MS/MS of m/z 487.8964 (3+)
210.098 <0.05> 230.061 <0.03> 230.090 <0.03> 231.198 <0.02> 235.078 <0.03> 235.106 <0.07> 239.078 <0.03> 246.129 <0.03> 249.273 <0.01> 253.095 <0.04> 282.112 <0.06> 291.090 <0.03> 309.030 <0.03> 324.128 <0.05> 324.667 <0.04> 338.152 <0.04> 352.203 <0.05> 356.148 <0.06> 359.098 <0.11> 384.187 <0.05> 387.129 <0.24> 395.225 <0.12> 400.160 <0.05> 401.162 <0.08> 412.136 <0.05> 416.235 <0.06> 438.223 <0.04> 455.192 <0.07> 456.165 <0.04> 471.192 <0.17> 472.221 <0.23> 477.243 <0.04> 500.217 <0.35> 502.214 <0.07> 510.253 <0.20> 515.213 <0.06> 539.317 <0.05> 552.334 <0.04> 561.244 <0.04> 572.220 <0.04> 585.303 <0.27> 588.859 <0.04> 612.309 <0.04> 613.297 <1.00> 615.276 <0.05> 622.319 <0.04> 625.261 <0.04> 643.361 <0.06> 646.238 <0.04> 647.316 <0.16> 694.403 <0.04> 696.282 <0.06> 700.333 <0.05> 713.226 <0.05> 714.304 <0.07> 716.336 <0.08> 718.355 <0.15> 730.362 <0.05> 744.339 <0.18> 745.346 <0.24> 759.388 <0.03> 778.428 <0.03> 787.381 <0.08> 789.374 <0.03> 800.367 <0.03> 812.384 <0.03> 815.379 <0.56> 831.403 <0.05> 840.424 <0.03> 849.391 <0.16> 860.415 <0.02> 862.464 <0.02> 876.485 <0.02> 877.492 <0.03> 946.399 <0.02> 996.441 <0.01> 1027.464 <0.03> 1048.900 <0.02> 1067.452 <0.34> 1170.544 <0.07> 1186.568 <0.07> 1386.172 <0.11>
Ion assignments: 395.225 y3 | 510.253 y4 | 647.316 y5 | 718.355 y6 | 849.391 y7 | 387.129 b3 | 500.217 b4 | 613.297 b5 | 744.339 b6 | 815.379 b7 | 1067.452 b9 | 700.333 y6-H2O | 472.221 a4 | 585.303 a5 | 787.381 a7 | 324.128 internal-AHD | 400.160 internal-HDF
Best candidate: M(ox)QE(-h2o)LLMAHDFTK, probability 0.85
Chemical formula: C64H100N16O19S2; Share of listed intensity explained: 57%; Bond coverage: 7 of 11; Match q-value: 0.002; From protein: EH domain-containing protein 2 (Ehd2, Q8BH64); Residues: 359-370; Protein's organism: Mus musculus; Residues whose order the peaks leave open: M1-E3, F10-K12

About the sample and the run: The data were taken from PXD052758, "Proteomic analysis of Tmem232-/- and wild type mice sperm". Sample origin: Mus musculus. The sample: material: sperm from caudal epididymis; time: 8 weeks old; multiplexed genotypes: Tmem232 knockout and wild type. Protease for the digest: trypsin. Spectra were acquired on timsTOF Pro. Note that fragments of known charge are reported as if singly charged.